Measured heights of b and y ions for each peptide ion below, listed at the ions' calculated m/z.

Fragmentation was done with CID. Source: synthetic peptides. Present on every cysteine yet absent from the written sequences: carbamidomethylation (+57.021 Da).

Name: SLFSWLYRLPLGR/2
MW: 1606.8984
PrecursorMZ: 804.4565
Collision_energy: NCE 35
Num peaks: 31
232.140 2 y2
345.224 5 y3
348.192 12 b3
356.235 3 y6(2+)
435.224 12 b4
437.767 15 y7(2+)
442.277 100 y4
494.309 12 y8(2+)
527.279 5 b8(2+)
555.361 100 y5
587.348 20 y9(2+)
621.303 17 b5
630.864 20 y10(2+)
632.348 5 b10(2+)
688.890 5 b11(2+)
704.398 66 y11(2+)
711.462 14 y6
717.401 19 b12(2+)
734.387 12 b6
760.940 22 y12(2+)
874.526 15 y7
897.451 5 b7
987.610 12 y8
1053.552 93 b8
1166.636 83 b9
1173.689 5 y9
1260.721 3 y10
1263.688 3 b10
1376.772 22 b11
1407.790 2 y11
1433.794 54 b12

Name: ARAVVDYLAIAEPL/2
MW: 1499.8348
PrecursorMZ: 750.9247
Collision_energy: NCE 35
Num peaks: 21
398.251 1 b4
429.234 29 y4
480.269 2 b9(2+)
497.319 3 b5
536.811 4 b10(2+)
542.318 4 y5
612.346 4 b6
613.356 8 y6
636.851 1 b12(2+)
685.377 5 b13(2+)
715.406 4 y13(2+)
726.440 4 y7
775.410 6 b7
888.494 20 b8
889.503 9 y8
959.531 20 b9
1004.530 3 y9
1072.615 100 b10
1103.598 1 y10
1202.667 48 y11
1273.704 1 y12

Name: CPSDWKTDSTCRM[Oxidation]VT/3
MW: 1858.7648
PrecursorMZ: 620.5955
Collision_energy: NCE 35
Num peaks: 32
219.134 1 y2
258.091 9 b2
341.654 4 y5(2+)
345.123 8 b3
387.666 3 b6(2+)
392.178 4 y6(2+)
435.694 3 y7(2+)
438.189 3 b7(2+)
460.150 27 b4
493.208 4 y8(2+)
495.703 25 b8(2+)
522.270 9 y4
539.219 5 b9(2+)
543.731 6 y9(2+)
589.743 17 b10(2+)
607.779 5 y10(2+)
646.229 12 b5
669.758 5 b11(2+)
682.301 21 y5
700.818 100 y11(2+)
747.809 6 b12(2+)
758.332 22 y12(2+)
774.324 10 b6
783.349 13 y6
801.848 92 y13(2+)
821.326 17 b13(2+)
850.374 38 y14(2+)
870.381 56 y7
985.408 9 y8
990.399 3 b8
1077.431 1 b9
1086.455 10 y9

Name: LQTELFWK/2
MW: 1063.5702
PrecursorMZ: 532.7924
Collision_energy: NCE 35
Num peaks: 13
242.150 28 b2
333.192 5 y2
343.198 3 b3
472.240 2 b4
476.250 6 y7(2+)
480.261 6 y3
585.324 1 b5
593.345 4 y4
722.387 8 y5
732.393 3 b6
823.435 100 y6
918.472 3 b7
951.493 2 y7

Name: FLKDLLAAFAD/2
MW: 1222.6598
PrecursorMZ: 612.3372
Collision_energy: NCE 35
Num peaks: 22
205.082 15 y2
261.160 4 b2
352.150 36 y3
389.255 6 b3
401.247 1 b7(2+)
423.187 26 y4
436.766 9 b8(2+)
482.261 2 y9(2+)
494.225 31 y5
504.282 6 b4
510.300 78 b9(2+)
538.803 4 y10(2+)
545.818 85 b10(2+)
617.366 3 b5
720.393 2 y7
730.450 54 b6
801.487 57 b7
835.420 5 y8
872.524 100 b8
963.515 21 y9
1019.592 53 b9
1090.630 2 b10